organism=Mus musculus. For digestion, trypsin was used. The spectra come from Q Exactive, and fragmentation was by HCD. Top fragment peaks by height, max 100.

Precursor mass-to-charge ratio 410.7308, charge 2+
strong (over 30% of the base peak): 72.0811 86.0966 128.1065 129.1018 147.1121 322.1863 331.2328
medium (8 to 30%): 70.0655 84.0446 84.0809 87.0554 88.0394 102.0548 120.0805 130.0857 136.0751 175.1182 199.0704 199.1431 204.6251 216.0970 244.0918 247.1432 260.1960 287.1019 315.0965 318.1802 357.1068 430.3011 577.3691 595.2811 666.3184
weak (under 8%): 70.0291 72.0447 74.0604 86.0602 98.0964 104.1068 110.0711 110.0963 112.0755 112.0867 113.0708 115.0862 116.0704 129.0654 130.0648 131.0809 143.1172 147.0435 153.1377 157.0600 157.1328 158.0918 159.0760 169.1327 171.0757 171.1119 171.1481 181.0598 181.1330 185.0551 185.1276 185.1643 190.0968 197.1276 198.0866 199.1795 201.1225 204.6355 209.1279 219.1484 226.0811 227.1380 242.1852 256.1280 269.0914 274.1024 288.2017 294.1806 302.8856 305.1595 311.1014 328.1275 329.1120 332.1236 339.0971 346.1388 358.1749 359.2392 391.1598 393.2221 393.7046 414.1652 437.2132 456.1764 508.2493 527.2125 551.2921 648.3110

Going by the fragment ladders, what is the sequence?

The precursor, m/z 410.7308 with charge state 2+, has neutral mass 819.447 Da.

Beginning at water plus a proton (19.018), read the y ions from the C-terminus:
y1 147.1121: +128.0943 = K
y2 260.1960: +113.0839 = L/I
y3 331.2328: +71.0368 = A
y4 430.3011: +99.0683 = V
y5 577.3691: +147.0680 = F
Step from the last y ion to MH+: 243.09 = maybe D + Q, or E + N, or G + W; order not shown

Reading the b ions from the N-terminus, with a proton (1.007) as the start:
b2 244.0918: +243.0845 = maybe D + Q, or E + N, or G + W; order not shown
b3 391.1598: +147.0680 = F

These singly charged ions give only part of the sequence: [243.0845]FVALK. Each L may be isoleucine.

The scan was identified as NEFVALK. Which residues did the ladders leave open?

NE accounts for the 243.0845 gap (calc. 243.086).
Calculated mass 819.449 Da; observed 819.447 Da.

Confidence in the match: 0.95
Fragment assignments:
72.0811 V immonium
84.0446 E-H2O immonium
84.0809 K-NH3 immonium
86.0966 L/I immonium
87.0554 a1
102.0548 E immonium
120.0805 F immonium
129.1018 y1-H2O
130.0857 y1-NH3
147.1121 y1
216.0970 a2
226.0811 b2-H2O
242.1852 y2-H2O
244.0918 b2
260.1960 y2
318.1802 internal-FVA
331.2328 y3
391.1598 b3
430.3011 y4
577.3691 y5